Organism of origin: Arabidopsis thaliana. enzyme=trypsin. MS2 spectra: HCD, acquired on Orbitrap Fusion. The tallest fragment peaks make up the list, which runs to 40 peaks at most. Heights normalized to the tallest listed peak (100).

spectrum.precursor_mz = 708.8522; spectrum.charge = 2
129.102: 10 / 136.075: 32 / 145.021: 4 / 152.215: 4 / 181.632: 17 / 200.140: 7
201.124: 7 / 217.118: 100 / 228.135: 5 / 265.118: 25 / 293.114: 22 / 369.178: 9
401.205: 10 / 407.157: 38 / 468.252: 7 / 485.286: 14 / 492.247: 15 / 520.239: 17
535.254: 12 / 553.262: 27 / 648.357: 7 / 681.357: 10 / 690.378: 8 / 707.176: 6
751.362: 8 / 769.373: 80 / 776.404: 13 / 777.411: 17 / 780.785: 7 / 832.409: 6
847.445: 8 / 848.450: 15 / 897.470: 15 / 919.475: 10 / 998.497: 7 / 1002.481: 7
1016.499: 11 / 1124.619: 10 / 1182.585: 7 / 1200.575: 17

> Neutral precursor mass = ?
With 1.00728 as the proton mass, (m/z − 1.00728) × 2 = 1415.690 Da.

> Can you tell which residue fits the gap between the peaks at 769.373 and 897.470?
Difference 128.097, in line with lysine (K) (residue mass 128.095).

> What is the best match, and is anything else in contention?
YENLKPPSSPSPT [99%]

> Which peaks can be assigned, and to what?
ion	m/z
y2	217.118
y8	769.373
b3	407.157
imm(Y)	136.075
int. PPSSPS	553.262
a2	265.118
b2	293.114
b4	520.239
b11	1200.575
y9	897.470
a4	492.247
b9	1016.499
y4	401.205
int. PPSS	369.178
y8-H2O	751.362
int. NL-CO	200.140
b11-H2O	1182.585
b9-H2O	998.497
int. NL	228.135

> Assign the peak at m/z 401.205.
The annotation at m/z 401.205 is y4, which stands for the last 4 residues (PSPT), charge 1+.

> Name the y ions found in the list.
y2, y4, y8 and y9.